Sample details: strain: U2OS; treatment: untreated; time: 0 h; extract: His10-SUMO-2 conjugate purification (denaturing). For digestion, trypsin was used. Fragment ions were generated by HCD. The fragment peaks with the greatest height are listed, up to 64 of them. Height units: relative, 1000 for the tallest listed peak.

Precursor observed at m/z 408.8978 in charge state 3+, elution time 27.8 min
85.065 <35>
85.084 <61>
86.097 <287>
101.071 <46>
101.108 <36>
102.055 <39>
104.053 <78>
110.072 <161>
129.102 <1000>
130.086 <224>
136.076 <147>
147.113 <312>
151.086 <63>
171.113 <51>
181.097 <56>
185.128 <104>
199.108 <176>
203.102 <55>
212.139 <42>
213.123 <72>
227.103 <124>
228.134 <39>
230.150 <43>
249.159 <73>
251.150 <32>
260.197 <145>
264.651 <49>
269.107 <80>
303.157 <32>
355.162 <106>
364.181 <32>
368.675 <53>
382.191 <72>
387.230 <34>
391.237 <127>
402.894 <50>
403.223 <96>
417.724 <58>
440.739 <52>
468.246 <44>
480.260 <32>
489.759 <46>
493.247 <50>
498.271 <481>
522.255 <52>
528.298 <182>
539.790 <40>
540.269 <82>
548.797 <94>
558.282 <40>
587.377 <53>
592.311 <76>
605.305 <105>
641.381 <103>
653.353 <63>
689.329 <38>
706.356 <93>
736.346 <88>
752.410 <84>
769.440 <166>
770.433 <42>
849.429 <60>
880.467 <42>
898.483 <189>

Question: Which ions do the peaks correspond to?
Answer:
ion	m/z
L/I immonium	86.10
Q immonium	101.07
a1	101.11
E immonium	102.06
M immonium	104.05
H immonium	110.07
y1-H2O	129.10
y1-NH3	130.09
y1	147.11
TP-CO internal	171.11
TP-H2O internal	181.10
TP internal	199.11
b2-H2O	212.14
b2-NH3	213.12
PE internal	227.10
b2	230.15
LH internal	251.15
y2	260.20
y4++	264.65
HM internal	269.11
PEQ internal	355.16
LHM internal	382.19
y3	391.24
p-H2O+++	402.89
p-NH3+++	403.22
b7++	417.72
y7-H2O++	440.74
PEQL internal	468.25
y8-NH3++	489.76
y8++	498.27
y4	528.30
b9++	539.79
y9++	548.80
PEQLH internal	605.31
y5	641.38
PEQLHM internal	736.35
y6-NH3	752.41
y6	769.44
y7-H2O	880.47
y7	898.48

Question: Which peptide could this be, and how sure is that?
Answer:
- KTPEQLHMLK, probability 0.99

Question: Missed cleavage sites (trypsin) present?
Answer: 1: after K1.